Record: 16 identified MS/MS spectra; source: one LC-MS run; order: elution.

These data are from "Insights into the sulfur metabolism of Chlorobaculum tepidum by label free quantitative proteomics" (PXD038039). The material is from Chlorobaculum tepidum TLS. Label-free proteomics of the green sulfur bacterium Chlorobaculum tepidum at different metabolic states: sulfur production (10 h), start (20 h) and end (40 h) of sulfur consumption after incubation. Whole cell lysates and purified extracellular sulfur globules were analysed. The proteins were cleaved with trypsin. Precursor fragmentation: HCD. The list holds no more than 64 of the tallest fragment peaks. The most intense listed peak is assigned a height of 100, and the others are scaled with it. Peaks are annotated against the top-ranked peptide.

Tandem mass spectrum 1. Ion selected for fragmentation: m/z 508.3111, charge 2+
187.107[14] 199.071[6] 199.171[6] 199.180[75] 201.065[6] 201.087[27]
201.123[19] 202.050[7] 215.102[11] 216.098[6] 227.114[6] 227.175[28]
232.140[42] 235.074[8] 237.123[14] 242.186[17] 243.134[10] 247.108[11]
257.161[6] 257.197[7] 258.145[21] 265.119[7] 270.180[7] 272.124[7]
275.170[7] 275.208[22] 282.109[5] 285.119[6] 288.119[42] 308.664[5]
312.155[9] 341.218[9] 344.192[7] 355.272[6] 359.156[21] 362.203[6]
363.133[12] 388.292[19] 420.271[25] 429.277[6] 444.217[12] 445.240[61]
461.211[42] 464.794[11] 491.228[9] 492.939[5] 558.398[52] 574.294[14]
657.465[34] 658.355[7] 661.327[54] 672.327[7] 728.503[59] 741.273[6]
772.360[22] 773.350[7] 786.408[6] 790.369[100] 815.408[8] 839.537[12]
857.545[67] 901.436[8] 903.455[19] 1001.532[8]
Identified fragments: y2 +KK (275.208), y3 +L (388.292), y5 +GI (558.398), y6 +V (657.465), y7 +A (728.503), y8 +E (857.545), y8 2+ (429.277), y9 2+ +A (464.794), b3 +SAE (288.119), b4 +A (359.156), y2-H2O (257.197), y8-H2O (839.537), y8-H2O 2+ (420.271), int(VGI) (270.180), int(AEA) (272.124), int(AVGI) (341.218), int(ILK) (355.272)
Assignment: SAEAVGILKK 99%

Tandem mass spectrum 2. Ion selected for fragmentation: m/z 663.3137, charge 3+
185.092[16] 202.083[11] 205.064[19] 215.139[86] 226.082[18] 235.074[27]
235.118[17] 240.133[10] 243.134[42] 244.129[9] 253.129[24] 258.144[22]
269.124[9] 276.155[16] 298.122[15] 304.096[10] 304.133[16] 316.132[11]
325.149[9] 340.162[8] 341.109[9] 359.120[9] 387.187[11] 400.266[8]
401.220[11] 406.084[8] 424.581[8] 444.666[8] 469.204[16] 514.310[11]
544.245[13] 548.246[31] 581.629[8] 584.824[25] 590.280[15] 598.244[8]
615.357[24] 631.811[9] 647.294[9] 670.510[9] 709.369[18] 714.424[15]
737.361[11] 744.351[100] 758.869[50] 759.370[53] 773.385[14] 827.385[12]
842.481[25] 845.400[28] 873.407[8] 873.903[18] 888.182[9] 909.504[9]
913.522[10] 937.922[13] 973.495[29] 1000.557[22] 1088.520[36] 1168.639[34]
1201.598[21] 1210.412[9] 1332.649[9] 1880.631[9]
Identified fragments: y2 +EK (276.155), y5 +NAE (590.280), y6 +G (647.294), y7 +P (744.351), y8 +T (845.400), y9 +K (973.495), y10 +D (1088.520), y11 +L (1201.598), y12 +M (1332.649), y14 2+ +PS (758.869), y16 2+ +ND (873.407), y17 2+ +E (937.922), b2 +IE (243.134), y2-H2O (258.144), y3-H2O (387.187), y8-H2O (827.385), a2 (215.139), int(PS) (185.092), int(DK) (244.129), int(PGN) (269.124), int(PSM-H2O) (298.122), int(PSM) (316.132), int(PGNA) (340.162), int(END-H2O) (341.109), int(END) (359.120), int(PGNAE) (469.204), int(PSMLD) (544.245), int(PGNAEE) (598.244), y14 2+ isotope (759.370)
Assignment: IENDPSMLDKTPGNAEEK 99%
Probably co-isolated: M[Oxidation]SSLGQGAAPASAGAVTGGKPR, 3+, precursor 663.01. Ions: b2 (235.074), y3 (400.266), y5 (514.310), y6 (615.357), y7 (714.424), y9 (842.481), y10 (913.522), y11 (1000.557), y13 (1168.639)

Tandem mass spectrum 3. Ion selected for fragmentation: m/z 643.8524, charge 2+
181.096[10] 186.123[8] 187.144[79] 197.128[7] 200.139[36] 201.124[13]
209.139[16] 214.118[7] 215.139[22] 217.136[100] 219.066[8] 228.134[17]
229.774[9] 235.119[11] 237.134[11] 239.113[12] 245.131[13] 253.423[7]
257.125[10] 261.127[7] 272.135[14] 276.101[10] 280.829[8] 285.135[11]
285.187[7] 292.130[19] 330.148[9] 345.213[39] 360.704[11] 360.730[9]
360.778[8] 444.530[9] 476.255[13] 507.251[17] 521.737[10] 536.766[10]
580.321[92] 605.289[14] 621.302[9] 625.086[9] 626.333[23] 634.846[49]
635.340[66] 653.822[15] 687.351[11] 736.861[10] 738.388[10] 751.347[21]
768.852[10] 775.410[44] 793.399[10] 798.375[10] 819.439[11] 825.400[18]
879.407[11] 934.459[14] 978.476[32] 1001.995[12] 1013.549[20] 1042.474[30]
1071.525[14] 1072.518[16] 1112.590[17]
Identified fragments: y6 (775.410), b2 +QQ (257.125), b6 (738.388), b9 +FLN (1112.590), y2-NH3 (272.135), y8-NH3 (1013.549), b2-H2O (239.113), p-H2O 2+ (634.846), p-NH3 2+ (635.340)
Assignment: QQVRPEFLNR 90%
Probably co-isolated: MIYQM[Oxidation]QMPTK, 2+, precursor 643.80. Ions: b2 (245.131), y3 (345.213), y4 (476.255), y6 (751.347), y7 (879.407), y8 (1042.474)

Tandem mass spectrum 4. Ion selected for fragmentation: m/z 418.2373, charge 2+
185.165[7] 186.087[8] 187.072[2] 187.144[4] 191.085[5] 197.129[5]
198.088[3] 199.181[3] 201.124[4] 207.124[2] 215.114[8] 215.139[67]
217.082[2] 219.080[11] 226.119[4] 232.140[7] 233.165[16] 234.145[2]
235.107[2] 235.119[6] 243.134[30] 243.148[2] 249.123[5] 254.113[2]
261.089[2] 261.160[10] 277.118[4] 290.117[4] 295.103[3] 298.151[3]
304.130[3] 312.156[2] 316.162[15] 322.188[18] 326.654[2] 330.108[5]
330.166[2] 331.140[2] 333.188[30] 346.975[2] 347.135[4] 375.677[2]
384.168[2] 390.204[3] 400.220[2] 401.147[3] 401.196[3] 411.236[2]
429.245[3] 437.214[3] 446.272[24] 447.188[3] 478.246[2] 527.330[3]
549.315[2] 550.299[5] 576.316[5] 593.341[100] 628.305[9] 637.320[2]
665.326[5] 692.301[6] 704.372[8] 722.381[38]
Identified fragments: y2 +GR (232.140), y3 +T (333.188), y4 +L (446.272), y5 +F (593.341), y6 +E (722.381), b2 +IE (243.134), b3 +F (390.204), y2-NH3 (215.114), y3-NH3 (316.162), y4-NH3 (429.245), y5-NH3 (576.316), y6-H2O (704.372), a2 (215.139), int(FL-CO) (233.165), int(EF-CO) (249.123), int(FL) (261.160), int(EF) (277.118)
Assignment: IEFLTGR 99%

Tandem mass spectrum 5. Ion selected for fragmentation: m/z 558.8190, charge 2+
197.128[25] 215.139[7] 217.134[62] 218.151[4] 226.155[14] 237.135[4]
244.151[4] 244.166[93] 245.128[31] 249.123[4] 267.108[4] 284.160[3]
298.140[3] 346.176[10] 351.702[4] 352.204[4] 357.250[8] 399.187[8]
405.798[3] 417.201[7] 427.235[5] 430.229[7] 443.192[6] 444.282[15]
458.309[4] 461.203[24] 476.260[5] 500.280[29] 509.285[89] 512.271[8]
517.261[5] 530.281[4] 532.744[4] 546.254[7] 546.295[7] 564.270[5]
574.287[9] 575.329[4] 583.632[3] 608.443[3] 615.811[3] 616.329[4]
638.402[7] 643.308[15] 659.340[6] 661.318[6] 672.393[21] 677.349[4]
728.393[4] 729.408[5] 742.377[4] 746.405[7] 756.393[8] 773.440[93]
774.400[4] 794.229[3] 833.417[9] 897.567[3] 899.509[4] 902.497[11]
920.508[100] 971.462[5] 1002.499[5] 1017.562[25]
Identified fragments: y2 +PK (244.166), y3 +L (357.250), y4 +S (444.282), y6 +DI (672.393), y7 +T (773.440), y8 +F (920.508), y9 +P (1017.562), y9 2+ (509.285), b2 +VP (197.128), y2-H2O (226.155), y8-H2O (902.497), y9-H2O 2+ (500.280), b4-H2O (427.235), b7-H2O (742.377), int(PF-CO) (217.134), int(PF) (245.128), int(FT) (249.123), int(PFT) (346.176), int(TDIS) (417.201), int(PFTD) (461.203), int(PFTDI) (574.287), int(PFTDIS) (661.318)
Assignment: VPFTDISLPK 99%
Probably co-isolated: HVPAAVEEIIVSPDAK, 3+, precursor 558.97. Ions: y2 (218.151), b2 (237.135), y4 (430.229), b5 (476.260), y5 (517.261), b6 (575.329), y6 (616.329), b8 (833.417)

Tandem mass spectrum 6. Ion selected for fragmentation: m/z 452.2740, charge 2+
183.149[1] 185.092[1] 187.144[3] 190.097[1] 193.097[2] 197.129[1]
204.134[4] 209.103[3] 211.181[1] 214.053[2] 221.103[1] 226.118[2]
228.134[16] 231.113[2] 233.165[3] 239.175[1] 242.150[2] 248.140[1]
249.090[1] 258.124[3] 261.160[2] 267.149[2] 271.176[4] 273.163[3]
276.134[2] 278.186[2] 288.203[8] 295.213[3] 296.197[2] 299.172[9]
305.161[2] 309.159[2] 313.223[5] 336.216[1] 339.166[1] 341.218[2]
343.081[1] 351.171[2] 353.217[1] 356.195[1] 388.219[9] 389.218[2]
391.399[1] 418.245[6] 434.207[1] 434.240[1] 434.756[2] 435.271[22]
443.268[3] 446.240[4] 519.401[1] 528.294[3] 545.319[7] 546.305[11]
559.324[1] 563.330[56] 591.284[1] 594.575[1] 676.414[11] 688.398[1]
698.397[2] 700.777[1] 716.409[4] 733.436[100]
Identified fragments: y2 +LR (288.203), y3 +F (435.271), y4 +Q (563.330), y5 +I (676.414), y6 +G (733.436), b3 +GLG (228.134), b4 +I (341.218), y2-NH3 (271.176), y3-NH3 (418.245), y4-H2O (545.319), y4-NH3 (546.305), y6-NH3 (716.409), a4 (313.223), p-H2O 2+ (443.268), int(FL-CO) (233.165), int(IQ) (242.150), int(QF-CO) (248.140), int(FL) (261.160), int(QF) (276.134), int(GIQ) (299.172), int(IQF) (389.218), int(GIQF) (446.240)
Assignment: GLGIQFLR 99%

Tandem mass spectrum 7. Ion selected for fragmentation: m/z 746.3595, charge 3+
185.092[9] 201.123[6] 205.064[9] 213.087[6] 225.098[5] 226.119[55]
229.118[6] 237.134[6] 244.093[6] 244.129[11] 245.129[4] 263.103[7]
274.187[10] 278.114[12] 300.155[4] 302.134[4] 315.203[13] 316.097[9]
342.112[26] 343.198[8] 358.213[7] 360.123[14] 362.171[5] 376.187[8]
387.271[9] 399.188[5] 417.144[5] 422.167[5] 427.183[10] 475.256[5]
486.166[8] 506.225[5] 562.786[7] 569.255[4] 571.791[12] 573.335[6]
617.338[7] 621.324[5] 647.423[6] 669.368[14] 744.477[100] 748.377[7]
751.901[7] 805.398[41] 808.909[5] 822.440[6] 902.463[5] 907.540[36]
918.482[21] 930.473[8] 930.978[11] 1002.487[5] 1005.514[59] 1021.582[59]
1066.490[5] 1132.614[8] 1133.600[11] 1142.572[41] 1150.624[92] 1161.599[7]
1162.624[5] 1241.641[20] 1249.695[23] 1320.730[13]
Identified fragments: y5 (617.338), y6 +M (748.377), y7 +G (805.398), y8 +I (918.482), y9 +S (1005.514), y10 +H (1142.572), y10 2+ (571.791), y11 +V (1241.641), y11 2+ (621.324), y14 2+ +DFI (808.909), y17 2+ +GSV (930.473), y10-H2O 2+ (562.786), b2-H2O (213.087), b3-H2O (360.123), b4-H2O (417.144), int(SVD) (302.134), int(VDF) (362.171), int(DFI) (376.187), int(VDFI) (475.256), y17 2+ isotope (930.978)
Assignment: ETM[Oxidation]GSVDFIVHSIGMSQNIR 90%
Probably co-isolated: ATAVENYPFLIVR, 2+, precursor 746.91. Ions: b3 (244.129), y2 (274.187), b4 (343.198), y3 (387.271), y5 (647.423), y6 (744.477), y7 (907.540), y8 (1021.582), y9 (1150.624), y10 (1249.695), y11 (1320.730)

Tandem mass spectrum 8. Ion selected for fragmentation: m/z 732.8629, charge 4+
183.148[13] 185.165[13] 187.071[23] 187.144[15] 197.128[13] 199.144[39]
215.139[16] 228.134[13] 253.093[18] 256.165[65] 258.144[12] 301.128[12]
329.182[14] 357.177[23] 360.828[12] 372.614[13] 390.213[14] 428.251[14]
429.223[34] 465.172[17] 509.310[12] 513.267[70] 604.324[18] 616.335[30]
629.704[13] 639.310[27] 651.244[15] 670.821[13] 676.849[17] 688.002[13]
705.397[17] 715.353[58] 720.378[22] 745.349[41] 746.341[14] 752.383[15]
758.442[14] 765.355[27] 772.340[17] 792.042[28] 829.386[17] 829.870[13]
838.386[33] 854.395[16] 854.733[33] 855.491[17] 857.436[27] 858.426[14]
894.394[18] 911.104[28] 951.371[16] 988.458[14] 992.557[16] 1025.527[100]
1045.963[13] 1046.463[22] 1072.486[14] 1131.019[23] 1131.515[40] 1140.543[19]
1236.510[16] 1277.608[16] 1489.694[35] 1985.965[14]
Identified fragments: y6 (720.378), y7 +H (857.436), y7 2+ (429.223), y9 +PA (1025.527), y9 2+ (513.267), y10 +D (1140.543), y11 +H (1277.608), y11 2+ (639.310), y13 +PD (1489.694), y13 2+ (745.349), y14 2+ +W (838.386), y16 2+ +YH (988.458), y17 2+ +D (1045.963), y19 2+ +GL (1131.019), y20 3+ +I (792.042), b2 +VV (199.144), b3 +G (256.165), y14-H2O 2+ (829.386), y14-NH3 2+ (829.870), int(GE) (187.071), int(GIG) (228.134), int(DH) (253.093), int(YH) (301.128), int(GIGE) (357.177), int(PDHD) (465.172), y17 2+ isotope (1046.463), y19 2+ isotope (1131.515)
Assignment: VVGIGEIGLDYHWPDHDPAHQQAAFR 99%

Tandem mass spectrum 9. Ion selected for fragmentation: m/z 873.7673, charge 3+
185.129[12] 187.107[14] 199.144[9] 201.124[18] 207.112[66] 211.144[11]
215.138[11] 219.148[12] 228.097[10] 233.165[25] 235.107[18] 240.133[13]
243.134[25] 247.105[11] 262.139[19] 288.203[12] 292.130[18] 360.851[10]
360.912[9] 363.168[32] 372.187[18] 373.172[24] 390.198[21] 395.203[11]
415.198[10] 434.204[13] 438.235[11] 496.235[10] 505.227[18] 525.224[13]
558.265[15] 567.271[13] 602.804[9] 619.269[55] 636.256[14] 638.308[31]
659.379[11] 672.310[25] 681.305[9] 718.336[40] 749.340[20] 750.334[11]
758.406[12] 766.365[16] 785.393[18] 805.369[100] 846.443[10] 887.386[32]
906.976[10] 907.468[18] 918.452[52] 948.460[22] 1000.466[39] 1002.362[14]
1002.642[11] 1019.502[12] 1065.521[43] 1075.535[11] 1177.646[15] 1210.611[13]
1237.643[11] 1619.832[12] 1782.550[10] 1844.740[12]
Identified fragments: y2 +DK (262.139), y3 +Q (390.198), y4 +D (505.227), y5 +N (619.269), y6 +V (718.336), y7 +S (805.369), y8 +I (918.452), y9 +F (1065.521), y15 (1619.832), b2 +AY (235.107), b3 +Q (363.168), b4 +A (434.204), b8 (887.386), b9 +L (1000.466), b11 +PL (1210.611), y3-H2O (372.187), y3-NH3 (373.172), a2 (207.112), int(SV) (187.107), int(LS) (201.124), int(LP) (211.144), int(YQ) (292.130), int(NMHL) (496.235)
Assignment: AYQAANMHLPLSGTVFISVNDQDK 99%

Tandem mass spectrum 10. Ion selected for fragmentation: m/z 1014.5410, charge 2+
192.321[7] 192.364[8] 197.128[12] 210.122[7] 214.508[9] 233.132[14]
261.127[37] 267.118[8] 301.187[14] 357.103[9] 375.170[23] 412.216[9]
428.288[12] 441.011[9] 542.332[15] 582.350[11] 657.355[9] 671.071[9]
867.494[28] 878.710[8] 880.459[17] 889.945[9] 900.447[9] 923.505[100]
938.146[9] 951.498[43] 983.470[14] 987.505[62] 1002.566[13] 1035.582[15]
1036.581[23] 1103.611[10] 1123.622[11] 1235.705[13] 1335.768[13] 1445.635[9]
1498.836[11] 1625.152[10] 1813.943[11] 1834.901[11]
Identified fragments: y4 (428.288), y5 +N (542.332), y6 +D (657.355), y8 +PI (867.494), y10 +PA (1035.582), y12 +LS (1235.705), b2 +M[Oxidation]L (261.127), b3 +N (375.170), b2-CH4SO (197.128), a2 (233.132)
Assignment: M[Oxidation]LNVGYVLSPAPIDNPALK 90%

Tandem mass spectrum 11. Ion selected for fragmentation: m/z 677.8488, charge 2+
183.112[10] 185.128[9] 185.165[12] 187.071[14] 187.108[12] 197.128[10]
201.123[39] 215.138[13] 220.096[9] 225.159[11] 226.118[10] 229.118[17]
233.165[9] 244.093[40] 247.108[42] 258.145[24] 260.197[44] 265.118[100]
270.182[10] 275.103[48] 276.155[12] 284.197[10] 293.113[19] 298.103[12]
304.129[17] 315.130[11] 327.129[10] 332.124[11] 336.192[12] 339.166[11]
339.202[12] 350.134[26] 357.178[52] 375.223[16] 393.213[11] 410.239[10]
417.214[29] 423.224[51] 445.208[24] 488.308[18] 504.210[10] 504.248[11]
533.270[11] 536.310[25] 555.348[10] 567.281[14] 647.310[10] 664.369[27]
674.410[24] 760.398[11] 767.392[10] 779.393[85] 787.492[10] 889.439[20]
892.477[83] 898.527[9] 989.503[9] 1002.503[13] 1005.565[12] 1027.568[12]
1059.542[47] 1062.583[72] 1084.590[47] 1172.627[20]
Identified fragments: y2 +EK (276.155), y3 +F (423.224), y4 +I (536.310), y5 +Q (664.369), y6 +D (779.393), y7 +I (892.477), y8 +L (1005.565), y9 +G (1062.583), b2 +EY (293.113), b3 +G (350.134), y2-H2O (258.145), b2-H2O (275.103), b3-H2O (332.124), b4-H2O (445.208), a2 (265.118), int(ID-CO) (201.123), int(ID) (229.118), int(DQ) (244.093), int(GLI) (284.197), int(IDQ) (357.178), int(DQIF) (504.248)
Assignment: EYGLIDQIFEK 99%

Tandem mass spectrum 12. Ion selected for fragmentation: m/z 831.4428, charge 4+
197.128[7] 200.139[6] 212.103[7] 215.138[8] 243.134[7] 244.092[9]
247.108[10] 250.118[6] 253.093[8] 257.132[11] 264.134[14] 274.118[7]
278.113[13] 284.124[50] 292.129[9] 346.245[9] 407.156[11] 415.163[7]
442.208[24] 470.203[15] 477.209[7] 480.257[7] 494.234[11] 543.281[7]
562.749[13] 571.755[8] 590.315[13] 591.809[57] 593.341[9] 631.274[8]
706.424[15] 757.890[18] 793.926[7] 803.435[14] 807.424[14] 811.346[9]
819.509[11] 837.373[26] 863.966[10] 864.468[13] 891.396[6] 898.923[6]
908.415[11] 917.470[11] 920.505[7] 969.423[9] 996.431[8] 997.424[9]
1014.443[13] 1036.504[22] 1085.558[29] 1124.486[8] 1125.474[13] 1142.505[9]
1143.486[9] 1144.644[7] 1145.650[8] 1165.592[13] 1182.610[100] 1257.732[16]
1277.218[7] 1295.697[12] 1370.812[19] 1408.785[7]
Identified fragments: y3 +AKK (346.245), y5 +ED (590.315), y8 +NNV (917.470), y10 +PA (1085.558), y10 2+ (543.281), y11 +P (1182.610), y11 2+ (591.809), y12 +I (1295.697), y13 +I (1408.785), y11-NH3 (1165.592), int(PAD) (284.124), int(MPAD) (415.163), int(PADW) (470.203), int(KDHV) (480.257), int(PPANN) (494.234)
Assignment: VAMPADWPNNLLIKDHVIIPPANNVEDAKK 90%

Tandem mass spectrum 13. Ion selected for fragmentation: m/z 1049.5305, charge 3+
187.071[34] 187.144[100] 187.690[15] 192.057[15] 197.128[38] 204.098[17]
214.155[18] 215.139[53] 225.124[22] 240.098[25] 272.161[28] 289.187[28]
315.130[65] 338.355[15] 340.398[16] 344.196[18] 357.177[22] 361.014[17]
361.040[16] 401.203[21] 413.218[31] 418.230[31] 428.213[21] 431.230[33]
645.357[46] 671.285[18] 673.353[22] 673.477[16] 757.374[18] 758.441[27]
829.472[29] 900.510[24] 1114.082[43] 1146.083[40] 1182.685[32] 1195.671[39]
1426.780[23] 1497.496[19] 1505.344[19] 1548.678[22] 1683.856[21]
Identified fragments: y3 +AAK (289.187), y4 +E (418.230), y7 +GGL (645.357), y8 +L (758.441), y9 +A (829.472), y10 +A (900.510), y22 2+ (1146.083), b2 +TL (215.139), b3 +G (272.161), b4 +E (401.203), b7 +QID (757.374), y13-CH4SO (1182.685), y17-CH4SO (1683.856), y22-CH4SO 2+ (1114.082), b2-H2O (197.128), a2 (187.144), int(GE) (187.071), int(GEQ) (315.130), int(PVF) (344.196), int(QID) (357.177), int(LGEQ) (428.213), int(PVFS) (431.230), int(PVFSIE) (673.353)
Assignment: TLGEQIDVPVFSIEEQDAM[Oxidation]KAALGGLEAAK 90%

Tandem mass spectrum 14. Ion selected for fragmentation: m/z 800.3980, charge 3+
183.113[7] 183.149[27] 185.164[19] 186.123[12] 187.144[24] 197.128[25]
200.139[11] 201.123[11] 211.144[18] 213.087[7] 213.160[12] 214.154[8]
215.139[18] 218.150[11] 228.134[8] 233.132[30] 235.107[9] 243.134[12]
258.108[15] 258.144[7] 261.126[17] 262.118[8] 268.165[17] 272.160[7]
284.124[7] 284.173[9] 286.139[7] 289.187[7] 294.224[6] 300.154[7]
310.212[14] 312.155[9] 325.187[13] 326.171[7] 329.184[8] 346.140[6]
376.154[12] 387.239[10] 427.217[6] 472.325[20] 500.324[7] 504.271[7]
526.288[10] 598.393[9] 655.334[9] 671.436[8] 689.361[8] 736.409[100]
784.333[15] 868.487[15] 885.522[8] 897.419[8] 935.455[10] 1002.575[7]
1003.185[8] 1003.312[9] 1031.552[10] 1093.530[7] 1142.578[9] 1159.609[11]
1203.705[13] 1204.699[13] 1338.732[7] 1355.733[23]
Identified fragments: y2 +HK (284.173), y8 (868.487), y9 +Y (1031.552), y10 +Q (1159.609), y12 +PV (1355.733), b2 +M[Oxidation]I (261.126), b3 +D (376.154), b7 (784.333), b8 +L (897.419), y10-NH3 (1142.578), b2-CH4SO (197.128), b3-CH4SO (312.155), a2 (233.132), int(FGG) (262.118), int(TGI) (272.160), int(PVQ) (325.187)
Assignment: M[Oxidation]IDFGGFLM[Oxidation]PVQYTGIIAEHK 90%

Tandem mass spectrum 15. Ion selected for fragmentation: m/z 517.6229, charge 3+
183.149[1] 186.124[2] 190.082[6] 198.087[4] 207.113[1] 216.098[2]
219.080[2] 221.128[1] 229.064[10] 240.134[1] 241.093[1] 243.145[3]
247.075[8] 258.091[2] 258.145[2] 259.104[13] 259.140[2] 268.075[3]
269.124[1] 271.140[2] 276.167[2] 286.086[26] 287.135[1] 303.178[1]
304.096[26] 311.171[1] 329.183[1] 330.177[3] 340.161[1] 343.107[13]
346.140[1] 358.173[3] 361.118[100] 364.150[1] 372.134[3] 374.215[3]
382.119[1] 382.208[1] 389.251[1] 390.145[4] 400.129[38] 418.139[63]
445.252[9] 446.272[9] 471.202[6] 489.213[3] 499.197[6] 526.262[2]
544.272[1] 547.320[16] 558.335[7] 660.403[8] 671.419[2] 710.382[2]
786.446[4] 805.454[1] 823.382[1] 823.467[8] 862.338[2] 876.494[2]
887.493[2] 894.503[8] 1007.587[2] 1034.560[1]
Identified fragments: y2 +TR (276.167), y3 +I (389.251), y4 +G (446.272), y5 +T (547.320), y6 +L (660.403), y7 +Y (823.467), y8 +A (894.503), y9 +I (1007.587), b3 +GSA (216.098), b4 +A (287.135), b7 +GSI (544.272), y2-NH3 (259.140), y3-H2O 2+ (186.124), y7-H2O (805.454), y8-H2O (876.494), b3-H2O (198.087), b4-H2O (269.124), b7-H2O (526.262), b9-H2O (710.382)
Assignment: GSAAGSIIAYLTGITR 99%

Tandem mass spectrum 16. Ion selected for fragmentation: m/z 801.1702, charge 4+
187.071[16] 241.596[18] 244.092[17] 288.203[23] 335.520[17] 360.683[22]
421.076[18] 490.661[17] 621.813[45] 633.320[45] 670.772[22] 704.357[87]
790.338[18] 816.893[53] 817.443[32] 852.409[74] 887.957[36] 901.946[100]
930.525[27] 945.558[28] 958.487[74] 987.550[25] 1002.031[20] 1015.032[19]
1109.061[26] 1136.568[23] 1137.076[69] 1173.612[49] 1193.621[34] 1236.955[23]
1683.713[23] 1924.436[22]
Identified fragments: y2 +LR (288.203), y5 +SEE (633.320), y6 +A (704.357), y7 +L (817.443), y8 +L (930.525), y9 +G (987.550), y11 +GE (1173.612), b10 2+ (621.813), b14 2+ (816.893), b15 2+ +A (852.409), b16 2+ +V (901.946), b17 2+ +L (958.487), b18 2+ +I (1015.032), b21 2+ +GEG (1136.568), int(DA) (187.071), int(QD) (244.092)
Assignment: RRDDVLLMQDAGFDAVLIGEGLLASEELR 90%